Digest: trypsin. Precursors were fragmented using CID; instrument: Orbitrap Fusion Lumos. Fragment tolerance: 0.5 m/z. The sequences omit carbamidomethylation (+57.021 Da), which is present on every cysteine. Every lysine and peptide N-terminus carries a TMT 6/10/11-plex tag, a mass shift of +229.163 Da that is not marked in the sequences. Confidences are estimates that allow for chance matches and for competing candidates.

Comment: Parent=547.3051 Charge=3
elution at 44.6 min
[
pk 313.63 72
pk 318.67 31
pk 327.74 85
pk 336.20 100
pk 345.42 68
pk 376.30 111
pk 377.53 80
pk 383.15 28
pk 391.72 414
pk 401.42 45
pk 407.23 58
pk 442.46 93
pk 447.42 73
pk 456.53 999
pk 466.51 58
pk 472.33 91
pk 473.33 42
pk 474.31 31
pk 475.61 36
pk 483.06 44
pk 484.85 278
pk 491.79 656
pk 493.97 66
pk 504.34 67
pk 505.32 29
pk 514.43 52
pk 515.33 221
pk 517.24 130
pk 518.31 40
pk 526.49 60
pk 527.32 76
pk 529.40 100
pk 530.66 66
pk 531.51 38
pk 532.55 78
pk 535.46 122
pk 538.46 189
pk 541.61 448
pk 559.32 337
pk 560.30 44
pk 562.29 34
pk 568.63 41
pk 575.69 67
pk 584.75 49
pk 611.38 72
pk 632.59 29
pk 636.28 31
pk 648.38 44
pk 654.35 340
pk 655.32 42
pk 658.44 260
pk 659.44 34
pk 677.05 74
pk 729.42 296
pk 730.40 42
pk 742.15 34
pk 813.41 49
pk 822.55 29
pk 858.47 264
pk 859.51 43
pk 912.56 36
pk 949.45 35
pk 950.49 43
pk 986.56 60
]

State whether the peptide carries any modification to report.
Negative.

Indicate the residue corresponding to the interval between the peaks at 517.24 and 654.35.
Here the gap is 137.11, a match for histidine (H) with its residue mass of 137.06.

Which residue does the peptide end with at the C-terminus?
That is arginine (R).

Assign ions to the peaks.
b4^2+ = 327.74 | b5^2+ = 391.72 | b6^2+ = 456.53 | y4 = 472.33 | y9-H2O^2+ = 484.85 | b7^2+ = 491.79 | b3 = 517.24 | b3 13C = 518.31 | y5 = 559.32 | y5 13C = 560.30 | y10^2+ = 562.29 | b9^2+ = 584.75 | b4-H2O = 636.28 | y12^2+ = 648.38 | b4 = 654.35 | b4 13C = 655.32 | y6 = 658.44 | y6 13C = 659.44 | y7 = 729.42 | y7 13C = 730.40 | y8 = 858.47 | y8 13C = 859.51 | y9 = 986.56

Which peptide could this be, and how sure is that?
1. DATHQEAVSALLR (99%)